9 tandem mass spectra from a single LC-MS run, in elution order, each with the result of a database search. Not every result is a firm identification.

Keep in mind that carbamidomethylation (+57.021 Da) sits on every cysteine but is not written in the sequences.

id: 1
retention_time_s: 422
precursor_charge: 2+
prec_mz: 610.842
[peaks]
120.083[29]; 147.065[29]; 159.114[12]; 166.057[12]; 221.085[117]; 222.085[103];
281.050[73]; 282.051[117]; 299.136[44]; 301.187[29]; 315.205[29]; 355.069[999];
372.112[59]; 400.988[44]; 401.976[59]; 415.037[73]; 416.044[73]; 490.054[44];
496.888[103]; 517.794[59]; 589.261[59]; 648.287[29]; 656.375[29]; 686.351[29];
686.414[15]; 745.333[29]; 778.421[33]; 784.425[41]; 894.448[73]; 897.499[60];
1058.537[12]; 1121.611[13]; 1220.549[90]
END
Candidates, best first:
  VSHIQVNQAPK [probable, 90%]
Peak identities: 315.205 (y3), 656.375 (y6), 784.425 (y7), 517.794 (y9^2), 1121.611 (y10), 778.421 (b7), 159.114 (a2)

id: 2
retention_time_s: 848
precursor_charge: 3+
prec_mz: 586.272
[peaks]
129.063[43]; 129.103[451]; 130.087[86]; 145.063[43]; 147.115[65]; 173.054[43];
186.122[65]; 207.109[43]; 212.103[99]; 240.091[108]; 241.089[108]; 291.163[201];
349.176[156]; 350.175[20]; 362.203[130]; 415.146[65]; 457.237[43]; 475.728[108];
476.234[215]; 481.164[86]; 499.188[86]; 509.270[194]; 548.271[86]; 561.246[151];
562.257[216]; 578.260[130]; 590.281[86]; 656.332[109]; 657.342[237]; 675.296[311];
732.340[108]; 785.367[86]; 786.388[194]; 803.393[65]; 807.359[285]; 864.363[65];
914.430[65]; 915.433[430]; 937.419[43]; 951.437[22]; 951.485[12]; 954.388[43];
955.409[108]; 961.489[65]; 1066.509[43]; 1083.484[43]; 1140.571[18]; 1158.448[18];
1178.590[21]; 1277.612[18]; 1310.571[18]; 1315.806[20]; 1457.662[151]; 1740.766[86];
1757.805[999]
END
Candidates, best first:
  DGKYDLDFKNPDSDK [confident, 99%]
Peak identities: 147.115 (y1), 349.176 (y3), 561.246 (y5), 675.296 (y6), 803.393 (y7), 475.728 (y8^2), 1178.590 (y10), 173.054 (b2), 807.359 (b7), 129.103 (y1-H2O), 130.087 (y1-NH3), 785.367 (y7-H2O), 590.281 (b10-NH3^2), 145.063 (a2), 415.146 (int. PDSD)

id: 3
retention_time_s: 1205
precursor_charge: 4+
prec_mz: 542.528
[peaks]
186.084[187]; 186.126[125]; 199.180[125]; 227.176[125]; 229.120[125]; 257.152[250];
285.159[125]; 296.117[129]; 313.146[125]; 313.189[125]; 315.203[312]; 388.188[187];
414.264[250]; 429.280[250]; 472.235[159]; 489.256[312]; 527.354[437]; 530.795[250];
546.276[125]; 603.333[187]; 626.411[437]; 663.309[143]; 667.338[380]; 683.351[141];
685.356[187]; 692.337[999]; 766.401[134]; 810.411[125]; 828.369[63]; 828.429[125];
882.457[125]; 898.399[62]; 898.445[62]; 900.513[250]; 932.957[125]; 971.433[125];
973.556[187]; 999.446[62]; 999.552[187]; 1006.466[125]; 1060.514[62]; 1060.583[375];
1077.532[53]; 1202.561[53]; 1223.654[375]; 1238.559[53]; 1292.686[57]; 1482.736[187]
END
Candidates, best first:
  AGGVVEATVCYSGDMLKPGKK [probable, 90%]
Peak identities: 429.280 (y4), 973.556 (y9), 1060.583 (y10), 530.795 (y10^2), 1223.654 (y11), 692.337 (y12^2), 1482.736 (y13), 186.084 (b3), 285.159 (b4), 685.356 (b8), 315.203 (y3-NH3), 603.333 (y11-H2O^2), 932.957 (y17-H2O^2), 667.338 (b8-H2O), 766.401 (b9-H2O), 229.120 (int. VE), 313.189 (int. GGVV)

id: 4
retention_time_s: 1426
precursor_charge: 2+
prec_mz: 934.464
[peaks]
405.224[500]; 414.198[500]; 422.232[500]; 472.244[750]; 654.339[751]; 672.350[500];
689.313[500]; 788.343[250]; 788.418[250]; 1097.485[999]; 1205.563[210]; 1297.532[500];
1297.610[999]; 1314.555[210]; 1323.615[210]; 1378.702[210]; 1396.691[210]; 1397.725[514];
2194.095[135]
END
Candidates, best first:
  VSDAVVTVPAYFNDSQR [probable, 90%]
Peak identities: 1097.485 (y9), 1297.610 (y11), 1396.691 (y12), 472.244 (b5), 672.350 (b7), 1378.702 (y12-H2O), 654.339 (b7-H2O)

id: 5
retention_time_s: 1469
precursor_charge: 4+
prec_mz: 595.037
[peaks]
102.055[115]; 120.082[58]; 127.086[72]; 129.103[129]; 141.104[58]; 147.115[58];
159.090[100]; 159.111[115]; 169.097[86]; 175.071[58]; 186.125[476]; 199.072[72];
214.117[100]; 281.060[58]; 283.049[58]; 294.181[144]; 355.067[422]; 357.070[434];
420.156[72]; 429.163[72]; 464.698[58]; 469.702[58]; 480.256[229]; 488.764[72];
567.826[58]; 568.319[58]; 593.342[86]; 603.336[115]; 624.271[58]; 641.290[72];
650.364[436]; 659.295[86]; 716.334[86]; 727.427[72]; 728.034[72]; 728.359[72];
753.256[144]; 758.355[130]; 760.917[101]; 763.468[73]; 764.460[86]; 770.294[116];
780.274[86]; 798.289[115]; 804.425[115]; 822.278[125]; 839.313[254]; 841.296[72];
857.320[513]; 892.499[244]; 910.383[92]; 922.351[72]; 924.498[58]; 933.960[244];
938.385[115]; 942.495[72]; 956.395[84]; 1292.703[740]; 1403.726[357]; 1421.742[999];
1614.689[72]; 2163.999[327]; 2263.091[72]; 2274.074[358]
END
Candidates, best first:
  NVCHGSDSVESANKEIGLWFK [confident, 99%]
Peak identities: 147.115 (y1), 294.181 (y2), 480.256 (y3), 593.342 (y4), 650.364 (y5), 892.499 (y7), 567.826 (y9^2), 603.336 (y10^2), 1292.703 (y11), 1421.742 (y12), 760.917 (y13^2), 804.425 (y14^2), 933.960 (y17^2), 2163.999 (y19), 2263.091 (y20), 214.117 (b2), 770.294 (b7), 857.320 (b8), 429.163 (b8^2), 956.395 (b9), 1614.689 (b15), 129.103 (y1-H2O), 1403.726 (y12-H2O), 753.256 (b7-NH3), 839.313 (b8-H2O), 420.156 (b8-H2O^2), 938.385 (b9-H2O), 186.125 (a2), 102.055 (imm. E), 120.082 (imm. F), 159.090 (imm. W)

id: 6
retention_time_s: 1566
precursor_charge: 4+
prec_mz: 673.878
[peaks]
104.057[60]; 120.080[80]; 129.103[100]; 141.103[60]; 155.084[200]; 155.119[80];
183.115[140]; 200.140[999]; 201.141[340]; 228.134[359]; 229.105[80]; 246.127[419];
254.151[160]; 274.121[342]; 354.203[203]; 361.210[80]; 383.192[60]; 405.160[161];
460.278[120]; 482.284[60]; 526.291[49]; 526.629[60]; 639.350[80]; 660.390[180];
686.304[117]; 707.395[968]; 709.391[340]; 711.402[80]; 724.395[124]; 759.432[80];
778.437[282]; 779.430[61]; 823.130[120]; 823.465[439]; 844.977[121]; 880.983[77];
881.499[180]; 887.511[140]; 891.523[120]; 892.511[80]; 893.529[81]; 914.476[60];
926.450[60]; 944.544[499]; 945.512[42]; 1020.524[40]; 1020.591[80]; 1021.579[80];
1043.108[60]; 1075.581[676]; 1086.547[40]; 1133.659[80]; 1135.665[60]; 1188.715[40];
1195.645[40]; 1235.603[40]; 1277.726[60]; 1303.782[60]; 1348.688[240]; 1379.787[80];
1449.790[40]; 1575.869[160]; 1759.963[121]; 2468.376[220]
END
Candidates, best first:
  NIPGVETSDVKHLGLLQLAPGAHLGR [possible, 60%]
Peak identities: 482.284 (y4), 707.395 (y7), 354.203 (y7^2), 778.437 (y8), 891.523 (y9), 228.134 (b2), 200.140 (a2), 254.151 (int. PGV), 383.192 (int. PGVE), 201.141 (a2+i)

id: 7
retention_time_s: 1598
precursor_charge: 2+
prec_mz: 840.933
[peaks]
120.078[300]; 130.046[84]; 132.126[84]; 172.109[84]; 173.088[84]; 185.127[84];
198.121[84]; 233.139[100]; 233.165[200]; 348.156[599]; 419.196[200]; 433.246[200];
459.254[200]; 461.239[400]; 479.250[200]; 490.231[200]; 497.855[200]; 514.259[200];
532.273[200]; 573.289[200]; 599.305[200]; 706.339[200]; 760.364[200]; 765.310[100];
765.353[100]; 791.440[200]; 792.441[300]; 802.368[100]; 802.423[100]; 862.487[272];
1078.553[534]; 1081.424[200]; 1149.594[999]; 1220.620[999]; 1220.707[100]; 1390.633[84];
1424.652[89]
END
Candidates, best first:
  AEFIAATDAQALQGFK [probable, 90%]
Peak identities: 791.440 (y7), 862.487 (y8), 1078.553 (y10), 1149.594 (y11), 1220.620 (y12), 348.156 (b3), 461.239 (b4), 532.273 (b5), 514.259 (b5-H2O), 433.246 (a4), 185.127 (int. IA)

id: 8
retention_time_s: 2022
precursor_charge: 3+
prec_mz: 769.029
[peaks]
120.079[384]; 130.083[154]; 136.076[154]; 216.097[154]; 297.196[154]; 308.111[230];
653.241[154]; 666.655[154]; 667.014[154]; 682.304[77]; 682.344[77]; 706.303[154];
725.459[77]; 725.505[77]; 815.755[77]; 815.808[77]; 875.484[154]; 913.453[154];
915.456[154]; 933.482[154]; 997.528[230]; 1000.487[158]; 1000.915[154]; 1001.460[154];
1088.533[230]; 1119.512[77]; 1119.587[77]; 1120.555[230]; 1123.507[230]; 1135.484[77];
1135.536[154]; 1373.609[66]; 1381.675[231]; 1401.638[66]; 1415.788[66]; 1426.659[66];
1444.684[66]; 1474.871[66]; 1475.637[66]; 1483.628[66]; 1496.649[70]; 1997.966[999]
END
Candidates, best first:
  FCPAGVYEYVEDESKDLGVK [possible, 60%]
Peak identities: 875.484 (y8), 1381.675 (y12), 915.456 (y16^2), 1997.966 (y18), 308.111 (b2), 682.344 (y12-H2O^2), 120.079 (imm. F), 136.076 (imm. Y)

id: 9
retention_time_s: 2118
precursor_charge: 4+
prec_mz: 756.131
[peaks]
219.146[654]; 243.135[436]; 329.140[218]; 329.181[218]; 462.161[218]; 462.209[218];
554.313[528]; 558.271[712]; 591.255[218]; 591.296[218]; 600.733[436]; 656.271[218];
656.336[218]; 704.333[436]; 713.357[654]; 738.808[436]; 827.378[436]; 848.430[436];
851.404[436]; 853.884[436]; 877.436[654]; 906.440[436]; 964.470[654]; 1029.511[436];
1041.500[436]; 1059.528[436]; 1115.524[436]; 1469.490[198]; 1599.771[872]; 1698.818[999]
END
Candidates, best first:
  ELLETYQSIFVVGVDNVSSQQMHEIR [probable, 90%]
Peak identities: 554.313 (y4), 1115.524 (y9), 558.271 (y9^2), 1599.771 (y14), 1698.818 (y15), 1029.511 (y18^2), 243.135 (b2), 877.436 (b7), 964.470 (b8), 1059.528 (b9-H2O)

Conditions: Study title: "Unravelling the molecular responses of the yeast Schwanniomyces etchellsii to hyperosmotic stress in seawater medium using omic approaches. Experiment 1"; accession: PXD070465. Experimental condition: organism: Schwanniomyces etchellsii; strain: CECT 11406; material: yeast cells. Proteins were subjected to digestion with trypsin. Acquired on TripleTOF 6600+.